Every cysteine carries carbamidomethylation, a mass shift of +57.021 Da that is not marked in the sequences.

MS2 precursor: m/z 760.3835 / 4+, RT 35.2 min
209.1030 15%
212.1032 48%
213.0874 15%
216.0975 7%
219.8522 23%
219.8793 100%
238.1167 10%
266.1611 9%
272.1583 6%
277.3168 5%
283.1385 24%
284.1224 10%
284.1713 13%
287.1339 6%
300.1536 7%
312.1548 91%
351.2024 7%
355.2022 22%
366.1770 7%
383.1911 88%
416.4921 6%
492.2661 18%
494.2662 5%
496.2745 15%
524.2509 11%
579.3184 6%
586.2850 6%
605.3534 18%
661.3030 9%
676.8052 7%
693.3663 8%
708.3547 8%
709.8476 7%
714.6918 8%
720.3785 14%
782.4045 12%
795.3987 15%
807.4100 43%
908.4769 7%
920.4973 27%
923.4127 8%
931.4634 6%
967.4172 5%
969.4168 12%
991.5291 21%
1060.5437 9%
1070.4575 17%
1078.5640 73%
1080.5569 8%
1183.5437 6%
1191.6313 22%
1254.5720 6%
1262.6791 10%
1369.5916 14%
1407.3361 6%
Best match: (+26)-VADALTNAVAHVDDM(ox)PNALSALSDLHAHK (confidence 85%); else other (confidence 15%)
Theoretical neutral mass: 3037.4927 Da
Error: +4.0 ppm
Matched intensity: 63%
Bond coverage: 15 of 28
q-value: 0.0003
Precursor neutral mass: 3037.505 Da
Order not shown by the fragments: V1-D3, T6-A8, V9-D14, M15-N17, H26-A27, H28-K29
Ions assigned:
209.1030: int AH
212.1032: int PN
216.0975: int TN
266.1611: y2-H2O
272.1583: int ALS
283.1385: int PNA
284.1713: y2
287.1339: int TNA
300.1536: int DAL
312.1548: b3
366.1770: int DLH
383.1911: b4
492.2661: y4
496.2745: b5
579.3184: b6-H2O
605.3534: y5
709.8476: b14++
720.3785: y6
782.4045: b8
807.4100: y7
920.4973: y8
991.5291: y9
1060.5437: y10-H2O
1078.5640: y10
1191.6313: y11
1262.6791: y12

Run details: For digestion, trypsin was used. Spectra were recorded on Q Exactive HF using HCD fragmentation.